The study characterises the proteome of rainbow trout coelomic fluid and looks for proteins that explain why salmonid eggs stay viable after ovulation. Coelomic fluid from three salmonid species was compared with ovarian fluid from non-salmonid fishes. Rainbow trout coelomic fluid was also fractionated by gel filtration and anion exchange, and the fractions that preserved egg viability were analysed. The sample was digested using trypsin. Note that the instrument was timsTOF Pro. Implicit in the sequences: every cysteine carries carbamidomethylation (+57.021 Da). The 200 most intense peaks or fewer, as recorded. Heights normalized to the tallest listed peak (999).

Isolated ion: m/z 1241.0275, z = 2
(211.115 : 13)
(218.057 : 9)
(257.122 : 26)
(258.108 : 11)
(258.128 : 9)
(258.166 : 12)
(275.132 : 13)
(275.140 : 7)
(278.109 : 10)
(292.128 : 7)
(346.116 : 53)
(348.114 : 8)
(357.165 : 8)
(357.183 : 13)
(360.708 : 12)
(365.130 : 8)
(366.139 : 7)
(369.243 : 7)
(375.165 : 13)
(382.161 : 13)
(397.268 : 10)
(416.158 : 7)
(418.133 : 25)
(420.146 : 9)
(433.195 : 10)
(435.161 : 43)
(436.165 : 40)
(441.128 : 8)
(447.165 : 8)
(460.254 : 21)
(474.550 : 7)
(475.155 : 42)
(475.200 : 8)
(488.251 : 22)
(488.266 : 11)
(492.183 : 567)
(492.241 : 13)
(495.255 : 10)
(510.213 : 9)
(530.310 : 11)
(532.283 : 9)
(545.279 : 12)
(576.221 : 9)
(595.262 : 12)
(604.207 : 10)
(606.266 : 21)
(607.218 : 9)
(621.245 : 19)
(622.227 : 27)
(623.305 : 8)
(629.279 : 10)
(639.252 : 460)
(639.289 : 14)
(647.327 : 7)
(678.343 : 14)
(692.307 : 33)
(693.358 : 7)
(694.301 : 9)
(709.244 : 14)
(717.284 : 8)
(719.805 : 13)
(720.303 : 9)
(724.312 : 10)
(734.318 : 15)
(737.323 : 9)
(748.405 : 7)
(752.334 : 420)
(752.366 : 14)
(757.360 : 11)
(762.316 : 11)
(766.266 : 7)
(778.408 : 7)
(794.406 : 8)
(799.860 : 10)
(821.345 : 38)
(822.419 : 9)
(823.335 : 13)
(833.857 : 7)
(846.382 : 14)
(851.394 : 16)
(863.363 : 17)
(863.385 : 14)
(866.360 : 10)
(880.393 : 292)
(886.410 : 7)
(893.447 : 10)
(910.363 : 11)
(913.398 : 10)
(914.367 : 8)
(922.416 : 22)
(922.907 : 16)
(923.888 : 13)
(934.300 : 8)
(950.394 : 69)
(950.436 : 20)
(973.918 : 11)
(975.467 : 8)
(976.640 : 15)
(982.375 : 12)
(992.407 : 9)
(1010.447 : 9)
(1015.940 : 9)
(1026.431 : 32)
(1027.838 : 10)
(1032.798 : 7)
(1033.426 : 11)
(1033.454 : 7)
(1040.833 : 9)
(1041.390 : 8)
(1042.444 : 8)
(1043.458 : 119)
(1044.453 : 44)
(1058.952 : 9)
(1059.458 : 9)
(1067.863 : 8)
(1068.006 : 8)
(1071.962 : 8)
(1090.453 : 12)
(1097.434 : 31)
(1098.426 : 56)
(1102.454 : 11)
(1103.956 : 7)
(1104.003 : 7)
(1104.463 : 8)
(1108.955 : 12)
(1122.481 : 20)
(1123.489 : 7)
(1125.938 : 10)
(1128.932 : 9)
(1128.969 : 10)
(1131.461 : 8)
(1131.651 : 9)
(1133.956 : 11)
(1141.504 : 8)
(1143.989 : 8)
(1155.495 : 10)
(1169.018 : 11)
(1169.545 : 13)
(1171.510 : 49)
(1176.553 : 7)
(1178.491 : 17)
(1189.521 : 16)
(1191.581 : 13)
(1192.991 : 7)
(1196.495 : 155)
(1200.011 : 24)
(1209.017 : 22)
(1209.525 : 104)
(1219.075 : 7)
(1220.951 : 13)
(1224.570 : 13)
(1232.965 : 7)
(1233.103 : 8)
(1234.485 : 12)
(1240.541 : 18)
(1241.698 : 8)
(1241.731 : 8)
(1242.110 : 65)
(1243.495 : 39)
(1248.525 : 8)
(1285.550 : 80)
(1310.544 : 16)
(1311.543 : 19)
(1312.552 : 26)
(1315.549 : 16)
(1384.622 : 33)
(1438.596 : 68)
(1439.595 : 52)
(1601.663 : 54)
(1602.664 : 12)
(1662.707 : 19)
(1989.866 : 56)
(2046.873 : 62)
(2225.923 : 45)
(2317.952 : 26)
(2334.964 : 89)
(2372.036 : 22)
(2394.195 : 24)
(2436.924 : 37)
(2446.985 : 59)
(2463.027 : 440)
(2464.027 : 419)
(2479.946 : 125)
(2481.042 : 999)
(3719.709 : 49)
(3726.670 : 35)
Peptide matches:
  ITCLGM(+15.99)EEM(+15.99)VNQYQLFGCQQ - near certain
Theoretical neutral mass: 2480.0480 Da
Mass error: -3.1 ppm
Bonds covered: 17 of 19
Measured neutral mass: 2480.040 Da
Stretches of unproven order: I1-C3
Explained peaks: 218.057: internal GC, 257.122: y2-H2O+, 258.108: y2-NH3+, 258.128: y2-H2O+ isotope, 275.132: y2+, 292.128: internal QY, 346.116: internal GCQ, 375.165: b3+, 418.133: y3-NH3+, 435.161: y3+, 460.254: a4+, 475.155: y4-NH3+, 488.251: b4+, 492.183: y4+, 545.279: b5+, 622.227: y5-NH3+, 639.252: y5+, 692.307: b6+, 752.334: y6+, 821.345: b7+, 863.363: y7-NH3+, 880.393: y7+, 950.394: b8+, 1026.431: y8-NH3+, 1033.426: b9-CH4SO+, 1043.458: y8+, 1044.453: y8+ isotope, 1097.434: b9+, 1171.510: y9+, 1178.491: b10-H2O+, 1196.495: b10+, 1209.017: parent-CH4SO++, 1285.550: y10+, 1310.544: b11+, 1311.543: b11+ isotope, 1312.552: b11+ 2nd isotope, 1384.622: y11+, 1438.596: b12+, 1439.595: b12+ isotope, 1601.663: b13+, 1602.664: b13+ isotope, 1989.866: b16+, 2046.873: b17+, 2317.952: b19-NH3+, 2334.964: b19+, 2481.042: parent+